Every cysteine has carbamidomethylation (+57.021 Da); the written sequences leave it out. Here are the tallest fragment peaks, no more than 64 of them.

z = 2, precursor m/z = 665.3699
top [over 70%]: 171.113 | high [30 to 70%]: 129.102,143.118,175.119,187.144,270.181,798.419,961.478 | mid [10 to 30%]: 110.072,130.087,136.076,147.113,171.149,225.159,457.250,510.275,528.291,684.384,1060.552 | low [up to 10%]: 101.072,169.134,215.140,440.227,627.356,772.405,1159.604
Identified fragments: b2 at 171.11, a2 at 143.12, b3 at 270.18, y9 at 961.48, y8 at 798.42, y1 at 175.12, immonium Y at 136.08, y5 at 528.29, y4 at 457.25, y10 at 1060.55, y7 at 684.38, immonium Q at 101.07, y6 at 627.36, y11 at 1159.60, y4-NH3 at 440.23
Suggested sequence: AVVVYNGVAGPQR (99%)
Molecular formula: C59H96N18O17; Theoretical neutral mass: 1328.7201 Da; Mass error: +3.9 ppm; Cleavages seen: 9 of 12; Measured neutral mass: 1328.725 Da; Stretches of unproven order: A1-V2, G10-Q12

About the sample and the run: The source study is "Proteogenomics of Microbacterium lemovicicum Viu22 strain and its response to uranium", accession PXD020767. The analysed material came from Microbacterium sp. LEw-1055. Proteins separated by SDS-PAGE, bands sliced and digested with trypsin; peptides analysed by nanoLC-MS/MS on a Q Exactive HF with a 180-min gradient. Conditions of this sample: strain: Viu22. Proteins were digested with trypsin. Acquired on Q Exactive HF.